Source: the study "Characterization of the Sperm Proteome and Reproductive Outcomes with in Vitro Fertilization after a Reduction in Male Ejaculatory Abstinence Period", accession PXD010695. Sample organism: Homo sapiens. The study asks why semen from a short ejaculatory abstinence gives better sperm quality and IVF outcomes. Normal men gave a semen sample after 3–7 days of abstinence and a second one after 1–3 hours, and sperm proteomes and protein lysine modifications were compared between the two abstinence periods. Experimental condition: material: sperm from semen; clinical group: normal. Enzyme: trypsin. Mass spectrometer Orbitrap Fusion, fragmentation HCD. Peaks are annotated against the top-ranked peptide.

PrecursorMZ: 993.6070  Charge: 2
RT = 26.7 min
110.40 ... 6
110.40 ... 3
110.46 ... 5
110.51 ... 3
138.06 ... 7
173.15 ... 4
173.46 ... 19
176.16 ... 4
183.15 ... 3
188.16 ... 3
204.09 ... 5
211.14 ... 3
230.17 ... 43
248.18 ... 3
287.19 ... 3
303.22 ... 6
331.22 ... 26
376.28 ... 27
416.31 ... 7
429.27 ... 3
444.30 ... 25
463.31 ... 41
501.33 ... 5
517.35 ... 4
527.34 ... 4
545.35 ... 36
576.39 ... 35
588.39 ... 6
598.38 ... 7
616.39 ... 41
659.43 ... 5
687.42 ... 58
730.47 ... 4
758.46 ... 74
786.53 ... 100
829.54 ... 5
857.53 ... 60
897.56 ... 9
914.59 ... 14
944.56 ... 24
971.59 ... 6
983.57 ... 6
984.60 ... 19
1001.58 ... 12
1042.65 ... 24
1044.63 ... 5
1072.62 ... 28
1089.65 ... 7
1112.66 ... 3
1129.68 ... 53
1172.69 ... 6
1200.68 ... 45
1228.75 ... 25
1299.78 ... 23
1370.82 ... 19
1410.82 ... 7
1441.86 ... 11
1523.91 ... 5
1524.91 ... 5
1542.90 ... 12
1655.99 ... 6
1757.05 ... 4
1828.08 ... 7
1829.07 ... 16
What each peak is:
* 376.28 = y1 +K(tmt)
* 463.31 = y2 +S
* 576.39 = y3 +L
* 786.53 = y5 +PI
* 914.59 = y6 +Q
* 1042.65 = y8 +GA
* 1129.68 = y9 +S
* 1228.75 = y10 +V
* 1299.78 = y11 +A
* 1370.82 = y12 +A
* 1441.86 = y13 +A
* 1542.90 = y14 +T
* 1655.99 = y15 +L
* 331.22 = b1 +(tmt)-T
* 444.30 = b2 +L
* 545.35 = b3 +T
* 616.39 = b4 +A
* 687.42 = b5 +A
* 758.46 = b6 +A
* 857.53 = b7 +V
* 944.56 = b8 +S
* 1001.58 = b9 +G
* 1072.62 = b10 +A
* 1200.68 = b11 +Q
* 1410.82 = b13 +PI
* 1523.91 = b14 +L
* 897.56 = y6-NH3
* 1112.66 = y9-NH3
* 1524.91 = y14-H2O
* 527.34 = b3-H2O
* 598.38 = b4-H2O
* 983.57 = b9-H2O
* 303.22 = a1
* 416.31 = a2
* 517.35 = a3
* 588.39 = a4
* 659.43 = a5
* 730.47 = a6
* 829.54 = a7
* 1172.69 = a11
* 984.60 = parent-H2O++
* 183.15 = int. PI-CO
* 211.14 = int. PI
* 230.17 = intact tag
Assignment: (tmt)-TLTAAAVSGAQPILSK(tmt) - 99%
Modified residues: a TMT 6/10/11-plex tag on the N-terminus and a TMT 6/10/11-plex tag on K16; Theoretical neutral mass: 1985.1927 Da; Precursor error: +3.4 ppm; Backbone bonds with an ion: 14 of 15; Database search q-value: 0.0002; Protein match: Perilipin-3 (PLIN3, O60664); Protein positions: 69-84; Organism: Homo sapiens